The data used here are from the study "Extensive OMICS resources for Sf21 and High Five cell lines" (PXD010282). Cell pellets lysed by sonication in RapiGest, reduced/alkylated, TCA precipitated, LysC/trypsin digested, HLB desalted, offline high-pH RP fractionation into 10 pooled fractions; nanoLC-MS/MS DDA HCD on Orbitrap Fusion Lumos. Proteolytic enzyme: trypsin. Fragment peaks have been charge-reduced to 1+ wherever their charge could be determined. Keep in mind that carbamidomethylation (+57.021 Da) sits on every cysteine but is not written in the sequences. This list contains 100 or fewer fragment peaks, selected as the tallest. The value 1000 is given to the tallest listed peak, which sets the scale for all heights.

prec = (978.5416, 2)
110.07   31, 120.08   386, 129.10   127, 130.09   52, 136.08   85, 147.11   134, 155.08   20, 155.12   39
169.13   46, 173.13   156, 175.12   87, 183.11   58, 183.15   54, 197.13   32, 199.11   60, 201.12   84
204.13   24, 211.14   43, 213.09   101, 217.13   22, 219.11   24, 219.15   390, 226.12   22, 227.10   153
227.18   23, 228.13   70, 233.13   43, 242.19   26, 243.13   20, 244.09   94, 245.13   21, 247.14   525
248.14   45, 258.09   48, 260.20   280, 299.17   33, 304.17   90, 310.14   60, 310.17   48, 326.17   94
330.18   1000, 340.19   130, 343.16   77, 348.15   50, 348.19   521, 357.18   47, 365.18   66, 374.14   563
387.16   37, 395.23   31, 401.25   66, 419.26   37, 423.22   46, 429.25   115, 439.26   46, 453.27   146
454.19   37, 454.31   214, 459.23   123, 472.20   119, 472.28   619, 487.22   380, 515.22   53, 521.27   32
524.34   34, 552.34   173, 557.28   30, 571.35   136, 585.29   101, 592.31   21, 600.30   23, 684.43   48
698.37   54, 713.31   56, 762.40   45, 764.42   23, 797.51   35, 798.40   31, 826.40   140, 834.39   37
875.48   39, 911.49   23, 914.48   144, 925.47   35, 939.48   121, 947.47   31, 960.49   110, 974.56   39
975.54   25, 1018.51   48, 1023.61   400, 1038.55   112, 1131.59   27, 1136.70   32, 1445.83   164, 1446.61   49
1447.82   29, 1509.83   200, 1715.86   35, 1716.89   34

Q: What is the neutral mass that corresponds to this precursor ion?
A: Take the m/z, subtract 1.00728, multiply what remains by 2, and you get 1955.069 Da.

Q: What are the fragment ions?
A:
mz,ion
147.11,y1
260.20,y2
472.28,y4
571.35,y5
684.43,y6
797.51,y7
1023.61,y9
1136.70,y10
1509.83,y13
247.14,b2
348.19,b3
129.10,y1-H2O
130.09,y1-NH3
242.19,y2-H2O
698.37,y12-NH3^2
1445.83,y13-CH4SO
330.18,b3-H2O
429.25,b4-H2O
219.15,a2
169.13,internal-VP-CO
173.13,internal-VT-CO
183.11,internal-VT-H2O
183.15,internal-IP-CO
197.13,internal-VP
199.11,internal-PE-CO
201.12,internal-VT
211.14,internal-IP
213.09,internal-PD
227.10,internal-PE
227.18,internal-LI
243.13,internal-EL
326.17,internal-VPE
340.19,internal-IPE
374.14,internal-PEM[Oxidation]
453.27,internal-IPEL
487.22,internal-PEM[Oxidation]I
552.34,internal-PELIV
120.08,imm F

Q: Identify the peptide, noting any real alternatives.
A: FVTVPEM[Oxidation]IPELIVPDLK (0.99)

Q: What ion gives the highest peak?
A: m/z 330.18 is b3-H2O: the first 3 residues (FVT), charge 1+ after loss of water.